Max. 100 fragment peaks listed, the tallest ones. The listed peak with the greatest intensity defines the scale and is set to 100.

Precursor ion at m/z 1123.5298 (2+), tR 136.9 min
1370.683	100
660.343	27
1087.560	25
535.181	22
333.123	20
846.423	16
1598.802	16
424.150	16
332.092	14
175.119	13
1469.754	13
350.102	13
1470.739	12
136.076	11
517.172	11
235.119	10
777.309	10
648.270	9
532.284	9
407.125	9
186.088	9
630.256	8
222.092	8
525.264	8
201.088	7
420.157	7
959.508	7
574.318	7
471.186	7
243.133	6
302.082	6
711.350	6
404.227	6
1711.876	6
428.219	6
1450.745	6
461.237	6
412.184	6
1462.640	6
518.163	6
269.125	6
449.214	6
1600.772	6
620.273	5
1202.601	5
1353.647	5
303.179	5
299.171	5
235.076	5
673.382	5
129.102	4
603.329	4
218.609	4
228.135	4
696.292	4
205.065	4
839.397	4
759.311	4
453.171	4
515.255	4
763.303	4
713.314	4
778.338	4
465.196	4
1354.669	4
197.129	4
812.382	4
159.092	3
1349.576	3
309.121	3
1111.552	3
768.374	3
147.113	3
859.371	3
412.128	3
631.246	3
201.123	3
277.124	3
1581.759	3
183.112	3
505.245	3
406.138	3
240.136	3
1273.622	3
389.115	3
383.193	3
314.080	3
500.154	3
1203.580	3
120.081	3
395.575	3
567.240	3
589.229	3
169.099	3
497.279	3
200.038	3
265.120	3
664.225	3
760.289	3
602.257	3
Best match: DSM[+15.9949]GQIEVPADQLWGAQTQR
Probability correct: 99%
Mods: oxidation on M3
Elemental formula: C94H148N28O34S
Matched intensity: 67%
Bond coverage: 17 of 19
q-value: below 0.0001
Source protein: Fumarate hydratase class II (fumC, B4EVY7)
Measured neutral mass: 2245.045 Da
Annotated peaks: imm. W (159.092), PA internal (169.099), y1 (175.119), GQ internal (186.088), VP internal (197.129), M[+15.9949]G internal (205.065), SM[+15.9949] internal (235.076), IE internal (243.133), GQI internal (299.171), y2 (303.179), b3-H2O (332.092), M[+15.9949]GQ internal (333.123), b3 (350.102), VPAD internal (383.193), b4-H2O (389.115), y3 (404.227), b4 (407.125), PADQ internal (412.184), SM[+15.9949]GQ internal (420.157), b5-CH4SO (471.186), y4-NH3 (515.255), b5-H2O (517.172), b5-NH3 (518.163), PADQL internal (525.264), y4 (532.284), b5 (535.181), y5 (603.329), a6 (620.273), b6-H2O (630.256), b6-NH3 (631.246), b6 (648.270), y6 (660.343), PADQLW internal (711.350), b7-CH4SO (713.314), b7-H2O (759.311), b7-NH3 (760.289), b7 (777.309), b8-CH4SO (812.382), y7 (846.423), y8 (959.508), y9 (1087.560), y10 (1202.601), y11 (1273.622), y12-NH3 (1353.647), y12 (1370.683), y13 (1469.754), y14-NH3 (1581.759), y14 (1598.802), y15 (1711.876)

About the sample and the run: The study's record names Candida albicans and Proteus mirabilis HI4320. Experimental condition: strain: HI4320; medium: KBM cell culture medium; treatment: none (unconditioned medium); time: 5 h. Digestion: trypsin. Instrument | Q Exactive HF.